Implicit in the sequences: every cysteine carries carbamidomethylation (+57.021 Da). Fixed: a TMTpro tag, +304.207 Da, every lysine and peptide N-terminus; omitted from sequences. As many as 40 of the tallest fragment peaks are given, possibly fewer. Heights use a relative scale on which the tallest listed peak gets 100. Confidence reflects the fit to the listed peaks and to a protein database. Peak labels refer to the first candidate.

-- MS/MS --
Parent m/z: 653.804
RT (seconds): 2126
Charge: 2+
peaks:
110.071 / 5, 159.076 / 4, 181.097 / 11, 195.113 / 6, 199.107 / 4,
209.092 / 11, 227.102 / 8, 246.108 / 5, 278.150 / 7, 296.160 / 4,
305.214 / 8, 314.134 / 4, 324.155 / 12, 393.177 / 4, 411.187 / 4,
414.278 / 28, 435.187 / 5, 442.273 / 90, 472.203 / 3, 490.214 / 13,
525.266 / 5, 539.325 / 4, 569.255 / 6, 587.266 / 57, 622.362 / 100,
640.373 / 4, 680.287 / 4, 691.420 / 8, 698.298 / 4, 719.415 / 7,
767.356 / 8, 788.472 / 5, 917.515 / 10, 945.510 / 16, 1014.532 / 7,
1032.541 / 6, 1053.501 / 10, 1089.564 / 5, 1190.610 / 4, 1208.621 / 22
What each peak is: 490.214 is y5, 587.266 is y6, 442.273 is b1, 539.325 is b2, 159.076 is y2-H2O, 246.108 is y3-H2O, 472.203 is y5-H2O, 569.255 is y6-H2O, 767.356 is y8-H3PO4, 622.362 is b3-H3PO4, 719.415 is b4-H3PO4, 945.510 is b6-H3PO4, 1032.541 is b7-H3PO4, 1089.564 is b8-H3PO4, 414.278 is a1, 195.113 is PP internal, 199.107 is PE-CO internal, 209.092 is PE-H2O internal, 227.102 is PE internal, 314.134 is PES internal, 324.155 is PPE internal, 411.187 is PPES internal, 110.071 is H immonium, 305.214 is tag ion
Rank 1: HPT[Phospho]PPESGT, probability 85%; or HPTPPES[Phospho]GT, probability 10%
Mods: phosphorylation on T3 | Monoisotopic mass: 1305.5927 Da | Share of listed intensity explained: 79% | Backbone bonds with an ion: 4 of 8 | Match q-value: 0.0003 | Organism: Rattus norvegicus | Measured neutral mass: 1305.593 Da | Stretches of unproven order: P5-T9

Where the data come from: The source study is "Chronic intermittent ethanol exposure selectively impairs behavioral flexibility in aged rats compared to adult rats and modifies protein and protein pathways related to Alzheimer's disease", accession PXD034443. Species: Rattus norvegicus. Sample details: material: hippocampus; time: young adult (8 weeks old at start); extract: phosphopeptide enrichment; tmt mix: ethanol gavage and water gavage rats; fraction: 3. Proteolysis: trypsin. Instrument of acquisition: Q Exactive HF.